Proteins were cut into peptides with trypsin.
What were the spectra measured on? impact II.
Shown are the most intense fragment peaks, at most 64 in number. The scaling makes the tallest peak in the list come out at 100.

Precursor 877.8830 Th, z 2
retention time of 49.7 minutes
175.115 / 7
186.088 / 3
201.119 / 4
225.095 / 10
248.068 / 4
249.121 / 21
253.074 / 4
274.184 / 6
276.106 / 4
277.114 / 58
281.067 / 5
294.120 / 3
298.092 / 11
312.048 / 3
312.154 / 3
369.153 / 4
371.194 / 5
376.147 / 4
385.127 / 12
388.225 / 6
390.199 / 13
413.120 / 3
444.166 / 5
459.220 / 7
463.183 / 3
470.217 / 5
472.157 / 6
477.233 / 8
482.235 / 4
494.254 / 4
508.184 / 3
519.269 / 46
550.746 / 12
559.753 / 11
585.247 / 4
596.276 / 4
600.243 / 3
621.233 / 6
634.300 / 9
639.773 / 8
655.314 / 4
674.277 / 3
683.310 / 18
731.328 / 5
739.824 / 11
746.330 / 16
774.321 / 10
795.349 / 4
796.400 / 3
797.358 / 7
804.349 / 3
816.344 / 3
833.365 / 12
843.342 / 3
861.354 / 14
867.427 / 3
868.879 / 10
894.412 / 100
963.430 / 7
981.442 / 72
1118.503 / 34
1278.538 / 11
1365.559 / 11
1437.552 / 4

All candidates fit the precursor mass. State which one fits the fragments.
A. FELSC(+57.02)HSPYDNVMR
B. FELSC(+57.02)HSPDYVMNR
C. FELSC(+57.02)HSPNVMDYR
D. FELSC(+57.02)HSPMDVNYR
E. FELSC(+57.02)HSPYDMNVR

Option E, FELSC(+57.02)HSPYDMNVR.

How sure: 99%
Peak annotations:
* 894.412 = y7
* 981.442 = y8
* 277.114 = b2
* 519.269 = y4
* 1118.503 = y9
* 249.121 = a2
* 746.330 = a6
* 861.354 = b7
* 390.199 = b3
* 550.746 = y9-H2O(2+)
* 385.127 = int. SC(+57.02)H
* 559.753 = y9(2+)
* 739.824 = y12(2+)
* 1278.538 = y10
* 1365.559 = y11
* 774.321 = b6
* 868.879 = parent-H2O(2+)
* 634.300 = y5
* 477.233 = b4
* 639.773 = y10(2+)
* 459.220 = b4-H2O
* 797.358 = y6
* 963.430 = y8-H2O
* 274.184 = y2
* 388.225 = y3
* 472.157 = int. SC(+57.02)HS
* 621.233 = int. PYDMN
* 248.068 = int. SC(+57.02)
* 376.147 = int. PYD
* 795.349 = y13-H2O(2+)
* 804.349 = y13(2+)
* 674.277 = y11-H2O(2+)
* 843.342 = b7-H2O
* 463.183 = int. SPYD